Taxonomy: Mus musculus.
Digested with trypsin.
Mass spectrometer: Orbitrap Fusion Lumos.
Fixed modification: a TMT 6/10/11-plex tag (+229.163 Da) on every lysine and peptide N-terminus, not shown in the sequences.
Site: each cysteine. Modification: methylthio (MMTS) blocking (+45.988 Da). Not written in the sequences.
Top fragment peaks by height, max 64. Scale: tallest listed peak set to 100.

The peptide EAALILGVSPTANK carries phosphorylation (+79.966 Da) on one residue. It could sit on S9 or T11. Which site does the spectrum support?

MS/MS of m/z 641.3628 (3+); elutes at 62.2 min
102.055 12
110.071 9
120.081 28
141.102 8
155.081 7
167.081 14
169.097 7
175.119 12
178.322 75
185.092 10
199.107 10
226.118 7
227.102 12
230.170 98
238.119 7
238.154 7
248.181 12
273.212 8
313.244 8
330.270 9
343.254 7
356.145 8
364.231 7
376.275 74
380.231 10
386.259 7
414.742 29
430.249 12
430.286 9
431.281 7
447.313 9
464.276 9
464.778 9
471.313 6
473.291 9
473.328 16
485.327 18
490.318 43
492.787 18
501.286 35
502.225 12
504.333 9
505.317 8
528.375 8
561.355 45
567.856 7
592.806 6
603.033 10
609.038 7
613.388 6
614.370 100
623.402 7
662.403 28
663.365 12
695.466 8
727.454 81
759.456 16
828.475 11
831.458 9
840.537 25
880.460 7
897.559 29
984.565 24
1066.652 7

The modified residue is S9: EAALILGVS(+79.97)PTANK. The signal assigned to y5²⁺ at 380.231 and y5 at 759.456 is compatible with S9 and not with T11.

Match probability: 99%
Peak identities:
102.055  imm(E)
199.107  int PT
230.170  intact tag
376.275  y1
380.231  y5²⁺
414.742  y6-H3PO4²⁺
430.249  b2
464.276  y7-H3PO4²⁺
464.778  y7-H3PO4²⁺ isotope
473.291  a3
490.318  y2
492.787  y8-H3PO4²⁺
501.286  b3
561.355  y3
614.370  b4
662.403  y4
727.454  b5
759.456  y5
828.475  y6-H3PO4
840.537  b6
897.559  b7
984.565  y8-H3PO4